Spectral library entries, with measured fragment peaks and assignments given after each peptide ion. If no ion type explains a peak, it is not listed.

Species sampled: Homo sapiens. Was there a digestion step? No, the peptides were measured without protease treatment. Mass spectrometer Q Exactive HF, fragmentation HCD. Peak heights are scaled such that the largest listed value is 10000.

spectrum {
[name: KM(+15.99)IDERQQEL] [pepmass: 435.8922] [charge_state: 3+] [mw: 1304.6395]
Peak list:
101.072=1768 immonium Q, 101.109=926 a1, 102.056=5998 immonium E, 132.103=10000 y1, 195.115=844 b3++
212.141=2089 b2-CH4SO, 243.136=2888 y2-H2O, 276.140=1051 b2, 395.204=1348 b6++, 440.254=1206 b4-CH4SO
459.233=3137 b7++, 504.252=1332 b4, 514.749=1728 b8-NH3++, 523.262=4329 b8++, 579.273=1481 b9-NH3++
587.783=1931 b9++
}
Reliability: almost certain, 99%